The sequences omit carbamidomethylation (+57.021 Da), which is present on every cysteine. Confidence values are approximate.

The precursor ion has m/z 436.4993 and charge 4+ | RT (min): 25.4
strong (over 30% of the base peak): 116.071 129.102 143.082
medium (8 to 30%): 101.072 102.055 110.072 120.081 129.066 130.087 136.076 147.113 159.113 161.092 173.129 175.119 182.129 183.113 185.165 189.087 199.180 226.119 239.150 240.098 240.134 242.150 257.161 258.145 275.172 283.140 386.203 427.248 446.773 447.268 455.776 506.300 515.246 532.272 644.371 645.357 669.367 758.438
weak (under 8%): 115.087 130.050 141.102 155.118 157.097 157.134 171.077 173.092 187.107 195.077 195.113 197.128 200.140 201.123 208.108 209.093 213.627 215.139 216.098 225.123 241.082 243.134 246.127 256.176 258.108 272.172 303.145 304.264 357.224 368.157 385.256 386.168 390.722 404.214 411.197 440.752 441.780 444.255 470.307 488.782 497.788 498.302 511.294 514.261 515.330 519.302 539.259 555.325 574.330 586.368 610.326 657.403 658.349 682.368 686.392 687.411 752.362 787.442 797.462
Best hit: STVRLEGNKLIQEQK
Confidence: secure
Modifications: none; Chemical formula: C74H131N23O25; Mass error: -0.3 ppm; Matched intensity: 37%; Observed mass: 1741.968 Da; Order not shown by the fragments: S1-T2, V3-R4, L5-K9
Labelled peaks: 147.113 (y1), 275.172 (y2), 404.214 (y3), 532.272 (y4), 645.357 (y5), 758.438 (y6), 189.087 (b2), 444.255 (b4), 129.102 (y1-H2O), 130.087 (y1-NH3), 257.161 (y2-H2O), 258.145 (y2-NH3), 386.203 (y3-H2O), 514.261 (y4-H2O), 515.246 (y4-NH3), 171.077 (b2-H2O), 213.627 (b4-H2O++), 161.092 (a2), 357.224 (int. TVR), 368.157 (int. QEQ-H2O), 386.168 (int. QEQ), 470.307 (int. TVRL), 498.302 (int. VRLE), 101.072 (Imm-Q), 102.055 (Imm-E)

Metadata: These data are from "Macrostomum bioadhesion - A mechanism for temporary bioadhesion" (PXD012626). The sample was taken from Macrostomum lignano. The study identifies the proteins behind temporary adhesion in the flatworm Macrostomum lignano. Adhesive footprints from intact and tail-amputated worms, deglycosylated tail tissue, and lectin PNA pull-downs with blocked-lectin controls were analysed by LC-MS/MS after digestion with different proteases. The proteins had been digested by trypsin. MS instrument: Q Exactive | fragmentation: HCD.